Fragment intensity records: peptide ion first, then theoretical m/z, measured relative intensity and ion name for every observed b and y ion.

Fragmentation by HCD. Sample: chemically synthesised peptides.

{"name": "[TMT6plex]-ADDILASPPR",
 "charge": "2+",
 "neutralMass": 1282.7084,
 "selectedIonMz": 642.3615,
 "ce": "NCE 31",
 "ions": [[175.119, 13, "y(1)"], [272.172, 3, "y(2)"], [301.207, 15, "b(1)"], [369.224, 27, "y(3)"], [416.234, 41, "b(2)"], [456.257, 12, "y(4)"], [527.294, 9, "y(5)"], [531.261, 100, "b(3)"], [640.378, 13, "y(6)"], [644.345, 25, "b(4)"], [753.462, 88, "y(7)"], [757.429, 23, "b(5)"], [828.466, 34, "b(6)"], [868.489, 38, "y(8)"], [915.498, 62, "b(7)"], [983.516, 17, "y(9)"], [1109.604, 5, "b(9)"]]}

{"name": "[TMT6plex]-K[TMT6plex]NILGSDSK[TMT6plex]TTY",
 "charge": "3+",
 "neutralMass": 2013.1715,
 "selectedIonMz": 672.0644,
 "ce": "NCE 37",
 "ions": [[182.081, 3, "y(1)"], [283.129, 5, "y(2)"], [294.218, 16, "b(1)++"], [351.239, 79, "b(2)++"], [407.781, 100, "b(3)++"], [414.737, 1, "y(5)++"], [464.323, 60, "b(4)++"], [492.834, 26, "b(5)++"], [536.350, 10, "b(6)++"], [587.428, 11, "b(1)"], [593.863, 61, "b(7)++"], [637.379, 6, "b(8)++"], [741.434, 7, "y(4)"], [814.555, 7, "b(3)"], [816.008, 4, "b(9)++"], [828.466, 34, "y(5)"], [927.639, 6, "b(4)"], [943.493, 8, "y(6)"], [984.661, 3, "b(5)"], [1030.525, 10, "y(7)"], [1071.693, 2, "b(6)"], [1087.547, 35, "y(8)"], [1186.720, 10, "b(7)"], [1200.631, 17, "y(9)"], [1273.752, 3, "b(8)"], [1313.715, 4, "y(10)"], [1427.758, 4, "y(11)"]]}

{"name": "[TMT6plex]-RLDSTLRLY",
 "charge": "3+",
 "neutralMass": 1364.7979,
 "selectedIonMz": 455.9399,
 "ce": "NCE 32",
 "ions": [[182.081, 17, "y(1)"], [193.639, 5, "b(1)++"], [295.165, 4, "y(2)"], [307.695, 100, "b(3)++"], [351.211, 5, "b(4)++"], [401.735, 10, "b(5)++"], [434.232, 2, "y(7)++"], [451.266, 8, "y(3)"], [458.277, 16, "b(6)++"], [564.350, 19, "y(4)"], [665.398, 15, "y(5)"], [752.430, 71, "y(6)"], [867.457, 6, "y(7)"], [980.541, 4, "y(8)"]]}

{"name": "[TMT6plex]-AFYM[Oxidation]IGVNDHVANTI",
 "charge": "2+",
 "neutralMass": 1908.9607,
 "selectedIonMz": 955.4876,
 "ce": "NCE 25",
 "ions": [[301.207, 7, "b(1)"], [448.276, 6, "b(2)"], [517.298, 7, "y(5)"], [611.339, 5, "b(3)"], [654.357, 14, "y(6)"], [697.342, 76, "b(10)++"], [746.876, 100, "b(11)++"], [758.374, 9, "b(4)"], [782.395, 71, "b(12)++"], [839.416, 58, "b(13)++"], [871.459, 9, "b(5)"], [883.427, 11, "y(8)"], [889.940, 41, "b(14)++"], [1027.548, 6, "b(7)"], [1039.517, 8, "y(10)"], [1256.618, 12, "b(9)"]]}

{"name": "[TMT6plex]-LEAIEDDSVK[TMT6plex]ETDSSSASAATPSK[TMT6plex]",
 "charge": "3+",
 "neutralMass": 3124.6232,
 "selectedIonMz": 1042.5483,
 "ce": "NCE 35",
 "ions": [[343.254, 27, "b(1)"], [376.276, 31, "y(1)"], [463.308, 6, "y(2)"], [472.297, 45, "b(2)"], [543.334, 35, "b(3)"], [560.361, 100, "y(3)"], [656.418, 22, "b(4)"], [661.408, 22, "y(4)"], [732.445, 15, "y(5)"], [779.940, 8, "b(10)++"], [785.461, 11, "b(5)"], [803.482, 9, "y(6)"], [844.461, 8, "b(11)++"], [890.514, 15, "y(7)"], [894.985, 4, "b(12)++"], [900.488, 26, "b(6)"], [952.499, 24, "b(13)++"], [961.552, 7, "y(8)"], [963.015, 4, "y(15)++"], [1015.515, 29, "b(7)"], [1048.584, 8, "y(9)"], [1056.065, 6, "y(17)++"], [1102.547, 7, "b(8)"], [1162.081, 5, "b(18)++"], [1201.615, 7, "b(9)"], [1222.648, 16, "y(11)"], [1327.674, 6, "y(22)++"], [1438.722, 5, "y(13)"]]}

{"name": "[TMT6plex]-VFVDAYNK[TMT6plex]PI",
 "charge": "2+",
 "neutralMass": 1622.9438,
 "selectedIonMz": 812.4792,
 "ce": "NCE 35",
 "ions": [[229.155, 7, "y(2)"], [329.239, 59, "b(1)"], [476.307, 42, "b(2)"], [575.375, 19, "b(3)"], [586.413, 16, "y(3)"], [690.402, 64, "b(4)"], [698.405, 100, "b(8)++"], [700.456, 16, "y(4)"], [746.932, 7, "b(9)++"], [761.440, 22, "b(5)"], [863.519, 9, "y(5)"], [924.503, 14, "b(6)"], [934.556, 31, "y(6)"], [1038.546, 15, "b(7)"], [1049.583, 19, "y(7)"], [1148.651, 10, "y(8)"], [1295.720, 19, "y(9)"]]}

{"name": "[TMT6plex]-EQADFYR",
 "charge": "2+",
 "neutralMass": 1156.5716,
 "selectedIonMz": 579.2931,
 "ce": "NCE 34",
 "ions": [[175.119, 60, "y(1)"], [338.182, 5, "y(2)"], [359.213, 20, "b(1)"], [485.251, 100, "y(3)"], [487.271, 12, "b(2)"], [558.308, 10, "b(3)"], [600.278, 3, "y(4)"], [671.315, 4, "y(5)"], [673.335, 92, "b(4)"], [799.373, 8, "y(6)"], [820.404, 24, "b(5)"], [983.467, 8, "b(6)"]]}

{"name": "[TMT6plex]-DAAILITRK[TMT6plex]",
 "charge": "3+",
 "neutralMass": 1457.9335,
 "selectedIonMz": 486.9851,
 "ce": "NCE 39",
 "ions": [[266.692, 3, "y(2)++"], [317.216, 7, "y(3)++"], [345.197, 28, "b(1)"], [373.758, 7, "y(4)++"], [376.276, 48, "y(1)"], [416.234, 21, "b(2)"], [430.300, 3, "y(5)++"], [522.361, 10, "y(7)++"], [542.340, 10, "b(8)++"], [557.879, 59, "y(8)++"], [600.355, 100, "b(4)"], [633.424, 7, "y(3)"], [713.440, 52, "b(5)"], [746.509, 7, "y(4)"], [826.524, 7, "b(6)"], [859.593, 7, "y(5)"]]}

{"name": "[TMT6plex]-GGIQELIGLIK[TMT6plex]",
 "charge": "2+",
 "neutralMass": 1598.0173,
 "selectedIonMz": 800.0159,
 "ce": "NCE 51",
 "ions": [[287.192, 37, "b(1)"], [344.213, 100, "b(2)"], [376.276, 42, "y(1)"], [457.297, 66, "b(3)"], [489.360, 14, "y(2)"], [585.356, 74, "b(4)"], [602.444, 3, "y(3)"], [659.465, 8, "y(4)"], [714.398, 77, "b(5)"], [772.549, 2, "y(5)"], [827.482, 18, "b(6)"], [940.567, 3, "b(7)"], [997.588, 3, "b(8)"]]}

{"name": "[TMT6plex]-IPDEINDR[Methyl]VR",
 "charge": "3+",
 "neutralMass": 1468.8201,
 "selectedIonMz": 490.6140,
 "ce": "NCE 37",
 "ions": [[175.119, 36, "y(1)"], [222.656, 52, "y(3)++"], [274.187, 11, "y(2)"], [280.169, 6, "y(4)++"], [337.191, 5, "y(5)++"], [343.254, 77, "b(1)"], [393.733, 43, "y(6)++"], [440.307, 1, "b(2)"], [444.304, 11, "y(3)"], [458.254, 89, "y(7)++"], [515.767, 7, "y(8)++"], [555.334, 75, "b(3)"], [564.294, 100, "y(9)++"], [598.827, 10, "b(8)++"], [648.361, 9, "b(9)++"], [673.374, 3, "y(5)"], [684.377, 61, "b(4)"], [797.461, 6, "b(5)"], [911.504, 1, "b(6)"], [1026.531, 7, "b(7)"], [1127.580, 2, "y(9)"]]}

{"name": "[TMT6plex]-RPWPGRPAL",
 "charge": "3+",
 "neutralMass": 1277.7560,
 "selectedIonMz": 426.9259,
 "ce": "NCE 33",
 "ions": [[132.102, 19, "y(1)"], [193.639, 16, "b(1)++"], [203.139, 2, "y(2)"], [300.192, 17, "y(3)"], [305.687, 20, "y(6)++"], [335.205, 12, "b(3)++"], [383.732, 3, "b(4)++"], [386.271, 7, "b(1)"], [412.242, 9, "b(5)++"], [447.253, 58, "y(8)++"], [490.293, 6, "b(6)++"], [513.314, 23, "y(5)"], [610.367, 100, "y(6)"], [796.446, 2, "y(7)"], [893.499, 14, "y(8)"]]}